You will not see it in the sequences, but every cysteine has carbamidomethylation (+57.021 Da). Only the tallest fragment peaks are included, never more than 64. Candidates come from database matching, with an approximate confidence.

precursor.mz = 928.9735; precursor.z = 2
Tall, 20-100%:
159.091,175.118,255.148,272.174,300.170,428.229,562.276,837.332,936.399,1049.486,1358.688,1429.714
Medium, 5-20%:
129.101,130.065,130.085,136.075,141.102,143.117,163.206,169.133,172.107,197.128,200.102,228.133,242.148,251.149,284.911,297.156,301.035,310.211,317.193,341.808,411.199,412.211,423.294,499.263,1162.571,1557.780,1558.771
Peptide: WLQAPVLLVCDAGGMAR
Estimated probability: 99%
Chemical formula: C82H133N23O22S2
Monoisotopic mass: 1855.9437 Da
Precursor mass error: -6.1 ppm
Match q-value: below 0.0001
Organism: Nitrospira moscoviensis
Neutral mass: 1855.932 Da
What each peak is: y13 1358.69 | a2 272.17 | Imm-W 159.09 | y6 562.28 | b3 428.23 | b2 300.17 | y14 1429.71 | y9 936.40 | y10 1049.49 | y8 837.33 | y1 175.12 | y11 1162.57 | internal PVL 310.21 | internal PV-CO 169.13 | internal PV 197.13 | internal LQ 242.15 | y15 isotope 1558.77 | y15 1557.78 | internal QA-CO 172.11 | internal QA 200.10 | b4 499.26 | internal PVLL 423.29 | internal QAP 297.16 | b3-NH3 411.20

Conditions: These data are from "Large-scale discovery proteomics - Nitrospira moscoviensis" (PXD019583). Sampled organism(s): Nitrospira moscoviensis. Recorded for this sample: run type: fraction series; strain: M-1; genome: NZ_CP011801.1; material: cells; medium: NOB mineral salts medium with nitrite; setting: membrane bioreactor, steady state; extract: soluble protein fraction, high pH reversed-phase fractionated; fraction: high pH fraction 8. The proteins were cleaved with trypsin. Instrument = Q Exactive.